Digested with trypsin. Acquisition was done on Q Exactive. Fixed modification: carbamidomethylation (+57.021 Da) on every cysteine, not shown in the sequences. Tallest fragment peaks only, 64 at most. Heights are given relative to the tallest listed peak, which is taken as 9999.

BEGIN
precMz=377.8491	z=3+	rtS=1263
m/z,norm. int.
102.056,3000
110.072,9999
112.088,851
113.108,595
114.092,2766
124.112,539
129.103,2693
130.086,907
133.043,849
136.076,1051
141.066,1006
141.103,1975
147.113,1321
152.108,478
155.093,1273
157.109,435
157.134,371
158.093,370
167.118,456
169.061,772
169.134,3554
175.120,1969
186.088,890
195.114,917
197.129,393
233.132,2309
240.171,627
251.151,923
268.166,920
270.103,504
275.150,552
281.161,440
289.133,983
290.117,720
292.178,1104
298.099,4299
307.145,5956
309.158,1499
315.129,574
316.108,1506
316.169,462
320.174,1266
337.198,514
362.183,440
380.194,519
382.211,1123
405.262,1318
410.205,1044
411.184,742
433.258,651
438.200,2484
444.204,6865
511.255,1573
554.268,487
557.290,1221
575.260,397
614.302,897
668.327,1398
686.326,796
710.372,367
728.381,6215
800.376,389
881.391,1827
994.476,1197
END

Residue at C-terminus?
K, lysine.

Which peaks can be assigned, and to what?
y(1) (147.113), y(2) (307.145), y(3) (444.204), y(4) (557.290), y(5) (686.326), y(6) (800.376), b(5) (575.260), y(1)-H2O (129.103), y(1)-NH3 (130.086), y(2)-H2O (289.133), y(2)-NH3 (290.117), y(5)-H2O (668.327), b(2)-CH4SO (197.129), b(3)-CH4SO (268.166), b(4)-CH4SO (382.211), b(5)-CH4SO (511.255), a(2) (233.132), int ANE (315.129), int ELH-H2O (362.183), int ELH (380.194), int LHC (411.184), imm. E (102.056), imm. H (110.072), imm. C(cam) (133.043)

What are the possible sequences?
M(ox)IANELHCK, 0.99

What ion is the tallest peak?
The ion observed at m/z 110.072 is imm. H. It represents the immonium ion of histidine.

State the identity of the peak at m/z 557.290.
For m/z 557.290, the assignment is y(4): the last 4 residues (LHCK), charge 1+.

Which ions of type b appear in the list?
b5.

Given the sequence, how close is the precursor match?
Using the theoretical m/z of 377.8477, one obtains an error of +3.7 ppm.